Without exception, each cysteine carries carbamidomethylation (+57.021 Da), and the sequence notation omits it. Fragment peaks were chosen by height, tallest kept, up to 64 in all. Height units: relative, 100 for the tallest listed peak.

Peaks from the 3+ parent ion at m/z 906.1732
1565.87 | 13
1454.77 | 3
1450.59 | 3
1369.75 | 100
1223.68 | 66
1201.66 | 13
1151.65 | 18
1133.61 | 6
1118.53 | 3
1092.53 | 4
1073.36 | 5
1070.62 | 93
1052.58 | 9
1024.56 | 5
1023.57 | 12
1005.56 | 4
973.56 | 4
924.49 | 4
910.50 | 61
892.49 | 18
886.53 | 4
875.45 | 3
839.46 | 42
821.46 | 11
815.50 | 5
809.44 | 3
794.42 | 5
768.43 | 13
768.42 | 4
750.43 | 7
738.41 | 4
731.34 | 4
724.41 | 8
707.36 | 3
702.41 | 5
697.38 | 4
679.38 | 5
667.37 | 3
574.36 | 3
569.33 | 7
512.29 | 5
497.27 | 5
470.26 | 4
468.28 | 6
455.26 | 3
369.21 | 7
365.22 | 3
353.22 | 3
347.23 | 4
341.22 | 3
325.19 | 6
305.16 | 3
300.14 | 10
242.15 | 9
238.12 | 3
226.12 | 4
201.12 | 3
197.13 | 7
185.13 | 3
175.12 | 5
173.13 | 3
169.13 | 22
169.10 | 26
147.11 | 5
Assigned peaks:
- 147.11: y1
- 169.10: internal PA
- 169.13: internal PV-CO
- 173.13: internal IS-CO
- 185.13: internal AL
- 197.13: internal PV
- 201.12: internal IS
- 226.12: internal QP
- 242.15: internal LQ
- 300.14: internal PAM
- 325.19: internal QPV
- 341.22: internal LVGA
- 347.23: y3
- 365.22: internal PVPA
- 369.21: internal PTGL
- 468.28: internal PTGLV
- 470.26: b5
- 497.27: internal PSALQ
- 569.33: b6
- 574.36: y5
- 679.38: b8-H2O
- 697.38: b8
- 702.41: y6
- 750.43: b9-H2O
- 768.43: b9
- 815.50: y7
- 821.46: b10-H2O
- 839.46: b10
- 886.53: y8
- 892.49: b11-H2O
- 910.50: b11
- 973.56: y9
- 1005.56: b12-H2O
- 1023.57: b12
- 1070.62: y10
- 1151.65: b13
- 1201.66: y11
- 1369.75: y13
- 1565.87: y15
First choice: TPTGLVGAAAALQPVPAMPSALQNISLK (98%)
Modifications: none | Chemical formula: C121H206N32O36S | Bond coverage: 18 of 27 | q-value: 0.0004

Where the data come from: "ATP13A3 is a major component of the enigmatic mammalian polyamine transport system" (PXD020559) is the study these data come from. Sampled organism(s): Cricetulus griseus. Conditions of this sample: strain: CHO cells; material: cells; extract: membrane fraction. The protein sample was treated with trypsin for digestion. Spectrometer: Q Exactive HF. Fragments with a clear isotope pattern were recalculated as singly charged ions.